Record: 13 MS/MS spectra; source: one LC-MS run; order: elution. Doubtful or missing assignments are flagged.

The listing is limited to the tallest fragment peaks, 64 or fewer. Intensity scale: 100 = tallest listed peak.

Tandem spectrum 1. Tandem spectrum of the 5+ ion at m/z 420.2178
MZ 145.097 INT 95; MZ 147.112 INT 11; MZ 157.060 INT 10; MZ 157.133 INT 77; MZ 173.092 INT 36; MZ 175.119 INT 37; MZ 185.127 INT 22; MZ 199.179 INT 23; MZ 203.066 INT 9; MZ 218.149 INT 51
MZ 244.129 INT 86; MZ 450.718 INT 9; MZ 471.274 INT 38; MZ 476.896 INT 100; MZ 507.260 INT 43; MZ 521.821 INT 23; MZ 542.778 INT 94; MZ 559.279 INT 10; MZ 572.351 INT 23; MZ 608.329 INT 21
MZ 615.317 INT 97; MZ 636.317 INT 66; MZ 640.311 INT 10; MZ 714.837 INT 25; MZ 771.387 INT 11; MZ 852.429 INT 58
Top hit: SGVIQAISSHHQPHERDAK (0.90)
Mods: none
Chemical formula: C88H141N31O29
Calculated mass: 2096.0511 Da
Precursor error: +0.7 ppm
Matched intensity: 32%
Cleavages seen: 7 of 18
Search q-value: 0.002
Measured neutral mass: 2096.053 Da
Order not shown by the fragments: S1-V3, I4-A6, S8-H10, H11-Q12, P13-D17
Fragment annotation:
mz,ion
147.11,y1
218.15,y2
244.13,b3
476.90,y12+++
559.28,y9++
714.84,y12++
771.39,y13++
852.43,y7

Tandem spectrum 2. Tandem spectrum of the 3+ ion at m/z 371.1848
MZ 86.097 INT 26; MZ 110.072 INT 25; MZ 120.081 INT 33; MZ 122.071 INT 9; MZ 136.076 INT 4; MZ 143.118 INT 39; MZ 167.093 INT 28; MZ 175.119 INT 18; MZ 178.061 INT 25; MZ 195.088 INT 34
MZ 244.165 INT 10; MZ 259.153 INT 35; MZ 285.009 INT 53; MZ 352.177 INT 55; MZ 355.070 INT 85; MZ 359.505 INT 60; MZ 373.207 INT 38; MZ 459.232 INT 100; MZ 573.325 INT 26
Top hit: GHGDLDRWR (0.80)
Measured neutral mass: 1110.533 Da
Fragment annotation:
mz,ion
86.10,imm(L/I)
110.07,imm(H)
167.09,a2
175.12,y1
195.09,b2
259.15,y3++
352.18,y8+++
373.21,y5++
459.23,y7++

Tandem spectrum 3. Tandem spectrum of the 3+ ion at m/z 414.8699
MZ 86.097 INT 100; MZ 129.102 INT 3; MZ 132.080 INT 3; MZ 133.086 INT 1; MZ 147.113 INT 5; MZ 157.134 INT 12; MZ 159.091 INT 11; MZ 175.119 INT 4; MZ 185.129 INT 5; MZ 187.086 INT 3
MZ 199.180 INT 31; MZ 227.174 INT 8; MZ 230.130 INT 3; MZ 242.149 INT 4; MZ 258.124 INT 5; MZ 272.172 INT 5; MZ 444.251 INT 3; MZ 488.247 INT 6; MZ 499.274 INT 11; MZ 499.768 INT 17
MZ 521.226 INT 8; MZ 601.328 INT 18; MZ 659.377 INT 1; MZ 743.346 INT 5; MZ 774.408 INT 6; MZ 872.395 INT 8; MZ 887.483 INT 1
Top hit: IAWEC[Carbamidomethyl]DHALK (0.70)
Measured neutral mass: 1241.588 Da
Fragment annotation:
mz,ion
86.10,imm(L/I)
129.10,y1-H2O
147.11,y1
157.13,a2
159.09,imm(W)
185.13,b2
230.13,int. AW-CO
258.12,int. AW
521.23,y8-NH3++
743.35,y6
872.40,y7

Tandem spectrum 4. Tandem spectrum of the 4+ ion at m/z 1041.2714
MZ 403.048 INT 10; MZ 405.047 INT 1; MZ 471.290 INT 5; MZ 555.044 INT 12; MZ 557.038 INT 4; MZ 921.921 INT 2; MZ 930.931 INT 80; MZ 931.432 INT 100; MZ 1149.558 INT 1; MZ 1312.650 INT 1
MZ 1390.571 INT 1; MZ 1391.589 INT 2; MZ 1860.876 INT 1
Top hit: none found
Measured neutral mass: 4161.056 Da

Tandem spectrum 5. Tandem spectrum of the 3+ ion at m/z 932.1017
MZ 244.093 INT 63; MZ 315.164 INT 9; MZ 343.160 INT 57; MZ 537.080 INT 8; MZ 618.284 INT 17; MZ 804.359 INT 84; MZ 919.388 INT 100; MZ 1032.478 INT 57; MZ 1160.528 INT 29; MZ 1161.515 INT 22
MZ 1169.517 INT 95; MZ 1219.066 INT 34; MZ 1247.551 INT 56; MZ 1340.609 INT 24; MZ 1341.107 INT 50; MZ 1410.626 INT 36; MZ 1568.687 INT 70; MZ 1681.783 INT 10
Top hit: no confident match
Measured neutral mass: 2793.283 Da

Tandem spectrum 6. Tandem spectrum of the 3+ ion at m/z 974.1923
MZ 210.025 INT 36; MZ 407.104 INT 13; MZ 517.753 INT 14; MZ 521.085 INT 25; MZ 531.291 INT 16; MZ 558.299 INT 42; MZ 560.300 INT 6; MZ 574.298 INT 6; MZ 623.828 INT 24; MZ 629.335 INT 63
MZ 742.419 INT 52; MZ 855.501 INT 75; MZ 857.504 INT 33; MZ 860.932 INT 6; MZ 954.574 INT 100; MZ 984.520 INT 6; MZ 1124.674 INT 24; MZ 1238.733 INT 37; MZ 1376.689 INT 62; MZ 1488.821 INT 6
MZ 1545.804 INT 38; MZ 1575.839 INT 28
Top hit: ANPNLDKGSHIVVSSYNGIVLLAGQTPR (0.90)
Mods: none
Chemical formula: C128H210N38O40
Calculated mass: 2919.5567 Da
Precursor error: -0.5 ppm
Matched intensity: 66%
Cleavages seen: 12 of 27
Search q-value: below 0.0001
Source protein: Lipoprotein (PP_1322, Q88N90)
Protein's organism: Pseudomonas putida
Measured neutral mass: 2919.555 Da
Order not shown by the fragments: A1-H10, S15-Y16, G18-I19, G24-R28
Fragment annotation:
mz,ion
517.75,b10++
558.30,y5
574.30,b11++
623.83,b12++
629.34,y6
742.42,y7
855.50,y8
954.57,y9
1124.67,y11
1238.73,y12
1488.82,y14
1575.84,y15

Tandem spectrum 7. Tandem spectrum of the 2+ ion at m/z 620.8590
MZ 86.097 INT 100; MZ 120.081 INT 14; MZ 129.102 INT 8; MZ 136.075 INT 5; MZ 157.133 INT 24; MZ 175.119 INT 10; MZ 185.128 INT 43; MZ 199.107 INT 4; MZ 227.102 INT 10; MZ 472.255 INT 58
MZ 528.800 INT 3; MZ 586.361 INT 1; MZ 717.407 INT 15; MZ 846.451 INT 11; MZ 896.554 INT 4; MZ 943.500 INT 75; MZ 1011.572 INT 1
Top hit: LAIPEMNALLR (0.98)
Mods: none
Chemical formula: C55H97N15O15S
Calculated mass: 1239.7009 Da
Precursor error: +2.0 ppm
Matched intensity: 92%
Cleavages seen: 6 of 10
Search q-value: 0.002
Source protein: DNA mismatch repair protein MutL (mutL, Q88DD1)
Protein's organism: Pseudomonas putida
Measured neutral mass: 1239.703 Da
Order not shown by the fragments: L1-A2, N7-L10
Fragment annotation:
mz,ion
86.10,imm(L/I)
157.13,a2
175.12,y1
185.13,b2
199.11,int. PE-CO
227.10,int. PE
472.26,y8++
528.80,y9++
586.36,y5
717.41,y6
846.45,y7
943.50,y8

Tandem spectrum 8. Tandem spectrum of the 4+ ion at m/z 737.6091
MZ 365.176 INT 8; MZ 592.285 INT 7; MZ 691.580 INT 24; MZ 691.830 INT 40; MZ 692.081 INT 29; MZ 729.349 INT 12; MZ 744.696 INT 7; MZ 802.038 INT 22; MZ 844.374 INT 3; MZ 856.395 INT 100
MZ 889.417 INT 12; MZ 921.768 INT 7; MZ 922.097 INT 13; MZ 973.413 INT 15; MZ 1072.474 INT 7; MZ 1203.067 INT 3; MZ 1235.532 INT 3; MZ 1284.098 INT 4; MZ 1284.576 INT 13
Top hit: ALPVYGDGQQIRDWLYVEDHC[Carbamidomethyl]SGIR (0.90)
Mods: carbamidomethylation on C21
Chemical formula: C130H195N37O40S
Calculated mass: 2946.4083 Da
Precursor error: -0.3 ppm
Matched intensity: 95%
Cleavages seen: 11 of 24
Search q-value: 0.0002
Source protein: dTDP-glucose 4,6-dehydratase (rffG, Q88LZ1)
Protein's organism: Pseudomonas putida
Measured neutral mass: 2946.407 Da
Order not shown by the fragments: A1-L2, G6-D7, G8-L15, C21-R25
Fragment annotation:
mz,ion
365.18,y6++
592.29,y5
691.58,y23++++
691.83,y23++++ M+1
692.08,y23++++ M+2
729.35,y6
744.70,y18+++
802.04,y20+++
844.37,y7
856.40,y21+++
889.42,y22+++
921.77,y23+++
922.10,y23+++ M+1
973.41,y8
1072.47,y9
1235.53,y10
1284.10,y21++

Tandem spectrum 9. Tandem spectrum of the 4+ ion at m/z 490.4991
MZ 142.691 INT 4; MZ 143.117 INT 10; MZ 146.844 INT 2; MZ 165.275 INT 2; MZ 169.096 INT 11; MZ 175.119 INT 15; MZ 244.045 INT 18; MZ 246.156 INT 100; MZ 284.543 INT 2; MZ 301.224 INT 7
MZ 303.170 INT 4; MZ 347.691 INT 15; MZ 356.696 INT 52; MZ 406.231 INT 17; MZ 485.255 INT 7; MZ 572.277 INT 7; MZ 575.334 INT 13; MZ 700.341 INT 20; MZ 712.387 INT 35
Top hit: GVQISNLVTLQDEDGSQR (0.50)
Measured neutral mass: 1957.967 Da
Fragment annotation:
mz,ion
175.12,y1
712.39,b7

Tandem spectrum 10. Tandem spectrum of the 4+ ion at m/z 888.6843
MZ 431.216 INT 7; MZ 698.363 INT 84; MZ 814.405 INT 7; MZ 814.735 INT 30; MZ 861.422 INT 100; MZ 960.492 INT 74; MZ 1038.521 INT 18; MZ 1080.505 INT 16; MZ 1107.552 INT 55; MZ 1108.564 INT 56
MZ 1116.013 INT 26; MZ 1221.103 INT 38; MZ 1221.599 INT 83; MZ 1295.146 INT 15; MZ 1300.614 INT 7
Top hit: unidentified
Measured neutral mass: 3550.708 Da

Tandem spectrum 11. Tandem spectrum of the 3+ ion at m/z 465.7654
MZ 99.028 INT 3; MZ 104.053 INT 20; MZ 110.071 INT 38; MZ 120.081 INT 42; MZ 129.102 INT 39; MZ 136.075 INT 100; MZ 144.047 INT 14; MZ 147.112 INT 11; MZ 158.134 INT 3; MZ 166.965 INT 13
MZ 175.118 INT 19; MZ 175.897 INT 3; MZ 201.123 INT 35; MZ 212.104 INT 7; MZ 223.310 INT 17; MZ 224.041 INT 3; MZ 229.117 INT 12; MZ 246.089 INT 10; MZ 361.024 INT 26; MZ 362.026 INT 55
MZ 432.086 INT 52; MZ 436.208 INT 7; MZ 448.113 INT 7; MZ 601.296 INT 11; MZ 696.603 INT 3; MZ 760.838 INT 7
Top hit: unassigned
Measured neutral mass: 1394.274 Da

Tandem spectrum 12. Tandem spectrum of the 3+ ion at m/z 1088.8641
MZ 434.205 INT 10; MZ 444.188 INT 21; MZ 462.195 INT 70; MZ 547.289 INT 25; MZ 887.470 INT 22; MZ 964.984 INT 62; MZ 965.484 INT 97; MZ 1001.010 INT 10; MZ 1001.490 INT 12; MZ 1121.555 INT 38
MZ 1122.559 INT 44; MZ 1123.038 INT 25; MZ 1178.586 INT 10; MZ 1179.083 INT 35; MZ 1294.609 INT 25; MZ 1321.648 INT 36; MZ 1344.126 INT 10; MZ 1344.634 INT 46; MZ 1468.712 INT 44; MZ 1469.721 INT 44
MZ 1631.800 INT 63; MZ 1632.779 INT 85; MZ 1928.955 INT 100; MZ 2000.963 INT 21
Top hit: not identified
Measured neutral mass: 3263.570 Da

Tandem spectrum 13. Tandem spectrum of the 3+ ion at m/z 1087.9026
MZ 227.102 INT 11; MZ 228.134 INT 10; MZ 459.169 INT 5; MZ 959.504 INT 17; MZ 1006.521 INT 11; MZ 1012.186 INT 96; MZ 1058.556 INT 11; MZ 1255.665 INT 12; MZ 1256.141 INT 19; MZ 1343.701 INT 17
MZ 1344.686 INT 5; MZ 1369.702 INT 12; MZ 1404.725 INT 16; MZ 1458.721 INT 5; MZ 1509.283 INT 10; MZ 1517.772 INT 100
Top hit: NIPEANLNNILDRVGAVDGDIVFFGADKFK (0.60)
Measured neutral mass: 3260.686 Da
Fragment annotation:
mz,ion
227.10,int. PE
228.13,b2
959.50,y8
1012.19,y28+++
1058.56,y9
1255.67,y23++
1343.70,y12
1404.73,y26++
1458.72,y13
1509.28,y28-NH3++
1517.77,y28++

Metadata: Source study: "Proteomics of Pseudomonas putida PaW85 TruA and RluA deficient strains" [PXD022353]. Origin (species): Pseudomonas putida KT2440. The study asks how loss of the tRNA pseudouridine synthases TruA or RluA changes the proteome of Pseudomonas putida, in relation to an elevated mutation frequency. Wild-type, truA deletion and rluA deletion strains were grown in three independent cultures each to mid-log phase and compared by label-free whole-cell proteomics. The sample: strain: PaW85 (KT2440 isogenic); material: whole cells; genotype: truA deletion; medium: M9 glucose + casamino acids; time: mid-log phase. Protein cleavage by trypsin. Mass spectrometer: LTQ Orbitrap XL.